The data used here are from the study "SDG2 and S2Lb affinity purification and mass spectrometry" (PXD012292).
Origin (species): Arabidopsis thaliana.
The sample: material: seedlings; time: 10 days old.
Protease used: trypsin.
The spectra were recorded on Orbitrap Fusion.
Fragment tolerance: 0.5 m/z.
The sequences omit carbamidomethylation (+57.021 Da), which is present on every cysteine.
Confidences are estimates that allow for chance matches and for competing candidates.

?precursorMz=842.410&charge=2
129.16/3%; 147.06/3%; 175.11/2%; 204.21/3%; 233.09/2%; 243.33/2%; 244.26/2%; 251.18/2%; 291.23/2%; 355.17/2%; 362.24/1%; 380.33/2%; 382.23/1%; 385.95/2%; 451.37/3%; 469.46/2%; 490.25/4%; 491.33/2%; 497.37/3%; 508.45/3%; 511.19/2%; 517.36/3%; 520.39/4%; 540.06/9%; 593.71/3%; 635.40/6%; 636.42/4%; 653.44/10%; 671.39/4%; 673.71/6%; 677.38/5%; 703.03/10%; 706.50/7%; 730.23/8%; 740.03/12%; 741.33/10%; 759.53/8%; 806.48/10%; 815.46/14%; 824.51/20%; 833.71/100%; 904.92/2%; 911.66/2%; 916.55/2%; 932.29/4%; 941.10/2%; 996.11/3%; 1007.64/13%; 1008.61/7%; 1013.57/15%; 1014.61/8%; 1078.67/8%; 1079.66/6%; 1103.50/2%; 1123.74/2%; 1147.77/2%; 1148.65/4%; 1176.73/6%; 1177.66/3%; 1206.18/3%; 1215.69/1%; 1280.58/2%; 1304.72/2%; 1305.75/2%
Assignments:
ion	m/z
y1	147.06
y2	204.21
y3	291.23
y4	451.37
y8	815.46
y9	916.55
y10	1013.57
y11	1176.73
b2	251.18
b3	380.33
b4	508.45
b5	671.39
b13^2	741.33
y1-18	129.16
b3-18	362.24
b4-18	490.25
b5-18	653.44
b11-18	1215.69
prec-18^2	833.71
y10 M+1	1014.61
y11 M+1	1177.66
Putative IDs:
- (+42.01)-HAEKYPTPPAVCSGK, 0.85
Modified residues: acetylation on the N-terminus; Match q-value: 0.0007; Order taken from the database: H1-A2, P8-V11